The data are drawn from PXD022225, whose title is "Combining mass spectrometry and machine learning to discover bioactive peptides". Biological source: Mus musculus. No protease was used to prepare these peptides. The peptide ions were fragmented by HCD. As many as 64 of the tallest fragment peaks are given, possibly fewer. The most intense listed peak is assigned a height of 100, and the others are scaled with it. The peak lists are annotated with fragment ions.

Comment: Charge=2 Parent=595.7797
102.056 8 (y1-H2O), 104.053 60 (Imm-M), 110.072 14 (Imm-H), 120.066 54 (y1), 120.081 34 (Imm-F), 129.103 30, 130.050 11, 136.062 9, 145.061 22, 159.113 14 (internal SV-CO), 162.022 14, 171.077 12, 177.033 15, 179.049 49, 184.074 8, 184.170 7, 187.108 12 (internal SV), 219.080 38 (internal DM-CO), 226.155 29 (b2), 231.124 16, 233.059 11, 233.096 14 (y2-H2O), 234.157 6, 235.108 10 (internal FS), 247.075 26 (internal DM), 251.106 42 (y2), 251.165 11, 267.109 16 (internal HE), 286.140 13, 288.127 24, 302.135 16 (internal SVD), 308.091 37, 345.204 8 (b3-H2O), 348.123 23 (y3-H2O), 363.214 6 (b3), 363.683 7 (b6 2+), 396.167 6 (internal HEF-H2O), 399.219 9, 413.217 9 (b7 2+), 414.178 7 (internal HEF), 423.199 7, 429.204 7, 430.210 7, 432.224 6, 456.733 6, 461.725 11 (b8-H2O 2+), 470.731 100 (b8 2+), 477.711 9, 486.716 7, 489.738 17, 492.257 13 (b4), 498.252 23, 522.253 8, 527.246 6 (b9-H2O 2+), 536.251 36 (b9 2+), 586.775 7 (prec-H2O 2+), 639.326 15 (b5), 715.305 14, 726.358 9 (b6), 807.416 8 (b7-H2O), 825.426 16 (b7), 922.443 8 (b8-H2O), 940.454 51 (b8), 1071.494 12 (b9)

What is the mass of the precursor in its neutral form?
Neutral mass = 2 × (m/z − 1.00728) = 1189.545 Da.

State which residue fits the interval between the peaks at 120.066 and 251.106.
The interval measures 131.040 and matches methionine (M), residue mass 131.040.

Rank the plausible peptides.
{"PKHEFSVDMT": "99%"}

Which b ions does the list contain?
b2, b3, b4, b5, b6, b7, b8 and b9.

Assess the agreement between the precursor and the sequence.
Referenced to the computed m/z of 595.7792, the error is +0.9 ppm.

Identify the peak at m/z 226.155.
That's b2 at m/z 226.155, in other words the first 2 residues (PK), charge 1+.

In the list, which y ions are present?
y1 and y2.